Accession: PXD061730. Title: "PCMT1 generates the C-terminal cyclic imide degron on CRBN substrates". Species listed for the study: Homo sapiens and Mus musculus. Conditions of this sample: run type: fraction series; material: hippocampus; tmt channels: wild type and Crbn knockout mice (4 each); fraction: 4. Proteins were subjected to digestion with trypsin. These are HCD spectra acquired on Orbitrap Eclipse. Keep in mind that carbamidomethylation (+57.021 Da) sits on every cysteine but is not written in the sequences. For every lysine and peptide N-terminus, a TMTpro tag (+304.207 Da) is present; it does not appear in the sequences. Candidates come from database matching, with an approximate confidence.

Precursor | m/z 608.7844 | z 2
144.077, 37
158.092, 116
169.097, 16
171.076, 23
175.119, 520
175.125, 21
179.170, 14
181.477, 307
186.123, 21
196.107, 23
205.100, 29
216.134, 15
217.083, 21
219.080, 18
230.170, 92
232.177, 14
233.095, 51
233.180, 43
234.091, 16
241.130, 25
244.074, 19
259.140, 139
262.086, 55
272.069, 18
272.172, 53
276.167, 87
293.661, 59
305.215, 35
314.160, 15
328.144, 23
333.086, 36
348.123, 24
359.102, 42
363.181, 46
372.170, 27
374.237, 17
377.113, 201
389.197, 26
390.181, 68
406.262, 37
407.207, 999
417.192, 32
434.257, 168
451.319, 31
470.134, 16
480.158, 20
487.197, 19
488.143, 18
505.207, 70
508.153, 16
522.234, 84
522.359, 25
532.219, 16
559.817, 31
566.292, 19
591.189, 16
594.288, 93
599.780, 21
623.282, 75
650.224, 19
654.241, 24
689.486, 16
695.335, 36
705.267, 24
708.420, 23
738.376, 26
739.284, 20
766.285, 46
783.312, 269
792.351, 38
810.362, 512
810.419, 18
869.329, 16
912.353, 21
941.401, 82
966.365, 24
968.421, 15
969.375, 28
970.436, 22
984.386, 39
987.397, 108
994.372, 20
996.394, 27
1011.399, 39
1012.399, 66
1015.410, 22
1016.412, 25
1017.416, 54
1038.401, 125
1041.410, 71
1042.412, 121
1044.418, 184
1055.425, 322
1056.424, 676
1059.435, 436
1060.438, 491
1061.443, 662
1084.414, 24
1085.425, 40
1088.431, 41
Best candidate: ECTDMTR, 99%
Elemental formula: C41[13C]7H82N12[15N]2O18S2
Theoretical neutral mass: 1215.5548 Da
Cleavages seen: 6 of 6
Protein match: Transcription elongation factor A (SII)-like 6 (Tceal6, Q9DB24)
Residues: 141-147
Species: Mus musculus
Precursor neutral mass: 1215.554 Da
Fragment ions: y1-NH3 (158.092); y1 (175.119); y2-NH3 (259.140); y2 (276.167); intact tag (305.215); internal TDM (348.123); internal CTD-H2O (359.102); internal CTD (377.113); y3-H2O (389.197); y3-NH3 (390.181); a1 (406.262); y3 (407.207); b1 (434.257); y4-NH3 (505.207); internal CTDM (508.153); y4 (522.234); a2 (566.292); b2 (594.288); prec-H2O++ (599.780); y5 (623.282); b3 (695.335); y6-NH3 (766.285); y6 (783.312); b4-H2O (792.351); b4 (810.362); b5 (941.401)